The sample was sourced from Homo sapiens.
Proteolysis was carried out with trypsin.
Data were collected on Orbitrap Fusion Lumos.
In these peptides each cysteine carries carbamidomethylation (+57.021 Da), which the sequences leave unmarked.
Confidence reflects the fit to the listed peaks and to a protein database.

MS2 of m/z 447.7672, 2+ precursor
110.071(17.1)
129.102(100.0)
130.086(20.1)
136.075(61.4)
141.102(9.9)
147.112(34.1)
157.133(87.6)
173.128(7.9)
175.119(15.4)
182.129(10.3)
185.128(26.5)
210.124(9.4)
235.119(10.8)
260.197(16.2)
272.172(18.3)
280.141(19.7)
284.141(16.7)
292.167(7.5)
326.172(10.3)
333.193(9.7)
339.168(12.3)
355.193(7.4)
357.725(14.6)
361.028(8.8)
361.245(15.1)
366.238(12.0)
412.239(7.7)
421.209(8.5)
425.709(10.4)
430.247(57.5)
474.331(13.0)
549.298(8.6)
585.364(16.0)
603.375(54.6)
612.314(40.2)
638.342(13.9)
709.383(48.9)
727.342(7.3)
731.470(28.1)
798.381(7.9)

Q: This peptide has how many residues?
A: The peptide has 7 residues.

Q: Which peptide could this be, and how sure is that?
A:
- YKEITLK (confident, 99%)

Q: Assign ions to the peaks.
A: 129.102 is y1-H2O+; 130.086 is y1-NH3+; 136.075 is immonium Y; 147.112 is y1+; 260.197 is y2+; 292.167 is b2+; 357.725 is y6-NH3++; 361.245 is y3+; 366.238 is y6++; 421.209 is b3+; 474.331 is y4+; 585.364 is y5-H2O+; 603.375 is y5+; 731.470 is y6+

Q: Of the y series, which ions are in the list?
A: y1, y2, y3, y4, y5 and y6.

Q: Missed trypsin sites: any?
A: 1 left uncut: after K2.